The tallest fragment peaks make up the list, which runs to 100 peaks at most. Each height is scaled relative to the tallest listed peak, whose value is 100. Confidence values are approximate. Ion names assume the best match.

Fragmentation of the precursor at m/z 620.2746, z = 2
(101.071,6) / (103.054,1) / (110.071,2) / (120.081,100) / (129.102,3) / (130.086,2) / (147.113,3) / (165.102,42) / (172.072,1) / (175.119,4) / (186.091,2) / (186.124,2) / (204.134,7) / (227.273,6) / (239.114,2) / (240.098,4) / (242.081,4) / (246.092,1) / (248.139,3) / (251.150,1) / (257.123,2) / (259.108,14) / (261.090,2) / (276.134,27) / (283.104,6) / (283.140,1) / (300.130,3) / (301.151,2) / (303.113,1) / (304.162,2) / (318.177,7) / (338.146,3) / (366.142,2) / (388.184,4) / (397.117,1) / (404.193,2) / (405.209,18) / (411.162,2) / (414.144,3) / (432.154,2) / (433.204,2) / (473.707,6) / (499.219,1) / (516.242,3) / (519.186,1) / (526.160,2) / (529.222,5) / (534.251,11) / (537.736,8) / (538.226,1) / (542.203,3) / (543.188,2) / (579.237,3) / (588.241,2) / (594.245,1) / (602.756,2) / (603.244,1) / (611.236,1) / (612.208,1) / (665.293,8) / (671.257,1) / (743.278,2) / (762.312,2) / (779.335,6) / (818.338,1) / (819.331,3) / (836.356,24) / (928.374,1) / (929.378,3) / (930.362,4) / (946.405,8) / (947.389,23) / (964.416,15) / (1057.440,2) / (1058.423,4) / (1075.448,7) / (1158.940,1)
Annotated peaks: 147.113 [y1 +K]; 204.134 [y2 +G]; 318.177 [y3 +N]; 405.209 [y4 +S]; 534.251 [y5 +E]; 665.293 [y6 +M]; 779.335 [y7 +N]; 836.356 [y8 +G]; 964.416 [y9 +Q]; 276.134 [b2 +FQ]; 404.193 [b3 +Q]; 129.102 [y1-H2O]; 130.086 [y1-NH3]; 186.124 [y2-H2O]; 301.151 [y3-NH3]; 388.184 [y4-NH3]; 516.242 [y5-H2O]; 762.312 [y7-NH3]; 819.331 [y8-NH3]; 946.405 [y9-H2O]; 947.389 [y9-NH3]; 473.707 [y9-H2O++]; 1075.448 [y10-NH3]; 537.736 [y10-H2O++]; 538.226 [y10-NH3++]; 259.108 [b2-NH3]; 248.139 [a2]; 172.072 [internal-GN]; 246.092 [internal-NM]; 257.123 [internal-QQ]; 261.090 [internal-ME]; 300.130 [internal-QGN]; 303.113 [internal-GNM]; 432.154 [internal-GNME]; 101.071 [immonium Q]; 120.081 [immonium F]
Peptide call: FQQGNMESNGK
Match probability: 99%
Modified residues: none | Precursor error: -0.3 ppm | Cleavages seen: 9 of 10 | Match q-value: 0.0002

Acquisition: enzyme=trypsin. Fragmentation method: HCD.